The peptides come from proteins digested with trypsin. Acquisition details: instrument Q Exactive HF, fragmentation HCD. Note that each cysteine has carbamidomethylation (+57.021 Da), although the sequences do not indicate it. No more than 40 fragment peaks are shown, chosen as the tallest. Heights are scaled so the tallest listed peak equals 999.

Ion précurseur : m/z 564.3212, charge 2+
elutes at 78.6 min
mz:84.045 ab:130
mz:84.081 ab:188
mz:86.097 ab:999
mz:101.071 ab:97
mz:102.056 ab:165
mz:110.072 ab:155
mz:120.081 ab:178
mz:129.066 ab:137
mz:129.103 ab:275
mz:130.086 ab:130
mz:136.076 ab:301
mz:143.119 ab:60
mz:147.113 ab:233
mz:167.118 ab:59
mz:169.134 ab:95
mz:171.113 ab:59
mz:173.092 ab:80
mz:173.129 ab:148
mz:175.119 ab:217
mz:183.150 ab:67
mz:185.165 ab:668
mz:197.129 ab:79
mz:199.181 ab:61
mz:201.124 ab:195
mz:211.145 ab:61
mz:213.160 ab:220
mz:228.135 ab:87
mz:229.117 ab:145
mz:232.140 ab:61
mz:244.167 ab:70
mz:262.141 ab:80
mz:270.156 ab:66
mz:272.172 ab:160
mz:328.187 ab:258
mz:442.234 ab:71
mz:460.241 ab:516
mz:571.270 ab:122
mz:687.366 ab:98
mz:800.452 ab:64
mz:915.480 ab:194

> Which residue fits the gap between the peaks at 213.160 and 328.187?
The two peaks differ by 115.027; this matches aspartate (D), residue mass 115.027.

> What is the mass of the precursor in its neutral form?
The neutral mass is 1126.628 Da, from (m/z − 1.00728) × 2.

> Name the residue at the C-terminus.
That is lysine (K).

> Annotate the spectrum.
mz,ion
147.113,y1
244.167,y2
460.241,y4
687.366,y6
800.452,y7
915.480,y8
213.160,b2
328.187,b3
129.103,y1-H2O
130.086,y1-NH3
442.234,y4-H2O
185.165,a2
201.124,int. ID-CO
228.135,int. IN
229.117,int. ID
84.081,K-NH3 immonium
86.097,L/I immonium

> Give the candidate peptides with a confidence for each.
VIDLINTDPK (secure)

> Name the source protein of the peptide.
BACK domain-containing protein (C27D8.2, Q93289, Caenorhabditis elegans), residues 336 to 345.

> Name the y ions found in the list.
y1, y2, y4, y6, y7 and y8.

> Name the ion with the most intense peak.
m/z 86.097 is due to L/I immonium, that is, the immonium ion of leucine or isoleucine.

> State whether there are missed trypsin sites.
None were missed.